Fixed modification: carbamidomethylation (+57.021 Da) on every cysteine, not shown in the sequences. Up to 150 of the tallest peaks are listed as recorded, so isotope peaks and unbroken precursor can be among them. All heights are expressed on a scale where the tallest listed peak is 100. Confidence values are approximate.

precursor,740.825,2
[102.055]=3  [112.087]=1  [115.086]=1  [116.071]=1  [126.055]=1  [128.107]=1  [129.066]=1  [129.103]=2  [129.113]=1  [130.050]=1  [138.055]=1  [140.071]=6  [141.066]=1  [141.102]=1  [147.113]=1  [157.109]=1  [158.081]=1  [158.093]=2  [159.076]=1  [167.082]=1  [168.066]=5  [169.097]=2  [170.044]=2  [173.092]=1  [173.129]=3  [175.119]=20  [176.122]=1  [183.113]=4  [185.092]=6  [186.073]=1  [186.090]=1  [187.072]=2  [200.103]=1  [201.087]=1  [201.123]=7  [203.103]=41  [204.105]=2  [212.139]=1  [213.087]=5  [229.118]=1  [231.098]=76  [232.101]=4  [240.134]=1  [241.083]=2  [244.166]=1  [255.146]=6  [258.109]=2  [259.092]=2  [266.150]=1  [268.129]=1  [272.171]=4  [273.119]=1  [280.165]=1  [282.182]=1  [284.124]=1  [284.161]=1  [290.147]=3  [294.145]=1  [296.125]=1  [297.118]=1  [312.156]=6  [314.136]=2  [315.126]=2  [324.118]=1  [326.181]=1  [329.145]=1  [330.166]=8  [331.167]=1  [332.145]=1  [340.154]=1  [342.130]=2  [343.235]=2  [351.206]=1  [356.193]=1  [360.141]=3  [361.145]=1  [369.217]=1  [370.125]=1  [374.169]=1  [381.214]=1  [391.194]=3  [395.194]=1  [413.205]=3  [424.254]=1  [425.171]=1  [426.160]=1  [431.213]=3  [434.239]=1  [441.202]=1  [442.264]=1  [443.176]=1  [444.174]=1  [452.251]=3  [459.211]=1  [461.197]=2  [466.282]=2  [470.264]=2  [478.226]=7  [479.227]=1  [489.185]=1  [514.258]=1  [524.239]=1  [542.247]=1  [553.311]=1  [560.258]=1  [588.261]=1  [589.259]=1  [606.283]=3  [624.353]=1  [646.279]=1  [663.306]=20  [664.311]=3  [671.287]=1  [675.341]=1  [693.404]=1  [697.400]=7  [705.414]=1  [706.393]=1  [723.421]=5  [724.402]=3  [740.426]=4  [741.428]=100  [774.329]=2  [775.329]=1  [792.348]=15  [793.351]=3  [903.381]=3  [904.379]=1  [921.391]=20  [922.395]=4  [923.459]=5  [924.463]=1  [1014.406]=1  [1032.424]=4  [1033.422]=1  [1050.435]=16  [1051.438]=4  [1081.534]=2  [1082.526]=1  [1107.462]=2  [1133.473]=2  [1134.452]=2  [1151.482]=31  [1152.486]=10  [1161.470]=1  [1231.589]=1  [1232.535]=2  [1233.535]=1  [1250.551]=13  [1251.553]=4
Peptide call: TEVTEEEGQSTDR (99%)
Modified residues: none
Chemical formula: C57H93N17O29
Monoisotopic mass: 1479.6325 Da
Bonds covered: 11 of 12
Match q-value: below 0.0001
Protein's organism: Felis catus
Observed mass: 1479.635 Da
Stretches of unproven order: T1-E2
What each peak is:
231.098  b2
203.103  a2
1151.482  y10
175.119  y1
663.306  y6
921.391  y8
1050.435  y9
792.348  y7
1250.551  y11
1152.486  y10 isotope
330.166  b3
201.123  int(VT)
478.226  y4
312.156  b3-H2O
213.087  b2-H2O
1251.553  y11 isotope
1051.438  y9 isotope
922.395  y8 isotope
232.101  b2 isotope
183.113  int(VT-H2O)
1032.424  y9-H2O
360.141  int(TEE)
413.205  b4-H2O
173.129  int(VT-CO)
793.351  y7 isotope
102.055  imm E
431.213  b4
903.381  y8-H2O
391.194  y3
290.147  y2
606.283  y5
664.311  y6 isotope
1133.473  y10-H2O
241.083  int(EE-H2O)
259.092  int(EE)
187.072  int(EG)
1232.535  y11-H2O
342.130  int(TEE-H2O)
1134.452  y10-NH3
461.197  y8++
158.093  y1-NH3
204.105  a2 isotope
904.379  y8-H2O isotope
112.087  imm R-NH3
479.227  y4 isotope
159.076  int(EG-CO)
489.185  int(TEEE)
646.279  y6-NH3
273.119  y2-NH3
459.211  int(EVTE)
1033.422  y9-H2O isotope
589.259  y5-NH3
229.118  int(EV)
542.247  b5-H2O
444.174  int(EEGQ)
374.169  y3-NH3
560.258  b5
331.167  b3 isotope
671.287  b6-H2O
157.109  y1-H2O
1233.535  y11-H2O isotope
176.122  y1 isotope
129.113  imm R
361.145  int(TEE) isotope

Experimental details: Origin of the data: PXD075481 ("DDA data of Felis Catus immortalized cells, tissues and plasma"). The sample derives from Felis catus. Tissue homogenized in 8 M urea, reduced (TCEP), alkylated (iodoacetamide), trypsin digested, C18 cleaned; nanoLC DDA on Q Exactive HF, mostly 4 h gradients, three replicate runs per tissue. Sample details: material: brain tissue; health: healthy. Digestion protease: trypsin. For these measurements the instrument was Q Exactive HF and fragmentation was done by HCD.